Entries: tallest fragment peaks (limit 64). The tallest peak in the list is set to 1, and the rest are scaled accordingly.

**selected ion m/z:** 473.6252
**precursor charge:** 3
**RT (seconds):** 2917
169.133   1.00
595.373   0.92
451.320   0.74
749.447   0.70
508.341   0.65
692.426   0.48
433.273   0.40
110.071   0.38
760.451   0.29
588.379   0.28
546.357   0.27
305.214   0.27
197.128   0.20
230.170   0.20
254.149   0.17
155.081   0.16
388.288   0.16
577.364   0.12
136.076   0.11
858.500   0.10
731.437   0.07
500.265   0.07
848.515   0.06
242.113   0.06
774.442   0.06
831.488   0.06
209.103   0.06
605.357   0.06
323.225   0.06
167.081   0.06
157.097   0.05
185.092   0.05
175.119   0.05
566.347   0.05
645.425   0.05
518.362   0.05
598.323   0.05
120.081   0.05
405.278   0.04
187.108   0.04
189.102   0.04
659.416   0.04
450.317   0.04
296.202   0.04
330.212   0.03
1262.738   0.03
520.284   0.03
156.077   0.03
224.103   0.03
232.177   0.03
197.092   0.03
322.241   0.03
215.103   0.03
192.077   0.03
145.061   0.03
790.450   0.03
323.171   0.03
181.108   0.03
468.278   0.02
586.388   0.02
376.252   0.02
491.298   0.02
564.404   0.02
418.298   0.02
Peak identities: 451.320 is y1, 588.379 is y2, 659.416 is y3, 330.212 is y3^2+, 774.442 is y4, 433.273 is b1, 546.357 is b2, 645.425 is b3, 760.451 is b4, 831.488 is b5, 405.278 is a1, 518.362 is a2, 110.071 is immonium H, 305.214 is cleaved tag
Match: [TMTpro]-QLVDAHK[TMTpro] (prob. 0.99)
Modified residues: a TMTpro tag on the N-terminus and a TMTpro tag on K7 | Formula: C51[13C]14H109N13[15N]4O17 | Mass error: -0.1 ppm | Matched intensity: 31% | Cleavages seen: 6 of 6 | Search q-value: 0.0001 | Source protein: Ankycorbin (Rai14, Q9EP71) | Protein positions: 717-723 | Taxon: Mus musculus

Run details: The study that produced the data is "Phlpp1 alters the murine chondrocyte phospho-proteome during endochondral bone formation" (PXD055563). Taxonomy: Mus musculus. Sample details: material: chondrocytes; extract: total protein (unenriched); fraction: 07. The digest was prepared with trypsin. Recorded on Orbitrap Fusion Lumos.